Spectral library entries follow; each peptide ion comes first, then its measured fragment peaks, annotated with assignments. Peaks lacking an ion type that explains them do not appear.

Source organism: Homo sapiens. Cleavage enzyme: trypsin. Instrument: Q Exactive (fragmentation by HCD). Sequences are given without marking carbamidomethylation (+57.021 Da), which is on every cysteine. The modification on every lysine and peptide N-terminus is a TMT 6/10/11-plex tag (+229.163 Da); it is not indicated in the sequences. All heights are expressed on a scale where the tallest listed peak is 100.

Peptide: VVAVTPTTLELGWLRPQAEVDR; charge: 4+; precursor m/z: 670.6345
    102.055   8 imm. E
    112.087   8 imm. R-NH3
    158.093   8 y1-NH3
    159.092   22 imm. W
    171.114   18 internal-VA
    175.120   78 y1
    181.097   20 internal-TP-H2O
    187.145   15 internal-TL-CO
    199.109   10 internal-TP
    215.140   14 internal-TL
    230.171   63 cleaved tag
    243.135   8 internal-LE
    244.110   10 internal-GW
    301.245   14 a1
    329.239   28 b1
    389.216   15 y3
    428.309   32 b2
    499.346   100 b3
    542.302   14 y9(2+)
    598.415   87 b4
    635.336   15 y10(2+)
    663.851   62 y11(2+)
    681.455   15 b5-H2O
    699.463   100 b5
    720.395   45 y12(2+)
    784.915   40 y13(2+)
    814.408   42 y7
    841.460   19 y14(2+)
    891.981   22 y15(2+)
    942.510   19 y16(2+)
    953.488   12 y8-NH3
    991.033   22 y17(2+)
Certainty: very strong

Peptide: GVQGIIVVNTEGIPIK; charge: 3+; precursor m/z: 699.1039
    101.071   4 imm. Q
    102.055   5 imm. E
    198.088   5 internal-NT-H2O
    214.119   4 internal-VN
    216.098   6 internal-NT
    230.170   46 cleaved tag
    288.117   4 internal-TEG
    293.710   7 y3(2+)
    376.276   64 y1
    386.260   6 b2
    489.361   16 y2
    514.319   6 b3
    571.341   23 b4
    586.414   100 y3
    656.430   11 a5
    684.425   50 b5
    756.524   8 y5
    769.512   4 a6
    797.509   50 b6
    896.578   33 b7
    995.650   13 b8
    1109.697   4 b9
Certainty: very strong

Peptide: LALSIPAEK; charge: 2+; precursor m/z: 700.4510
    102.055   3 imm. E
    230.170   100 cleaved tag
    315.260   24 a1
    343.255   32 b1
    376.276   41 y1
    414.292   15 b2
    505.321   5 y2
    527.377   9 b3
    596.398   5 b4-H2O
    614.408   17 b4
    673.408   35 y4
    709.485   5 b5-H2O
    727.493   6 b5
    786.497   3 y5
    873.523   5 y6
    1057.645   15 y8
Certainty: very strong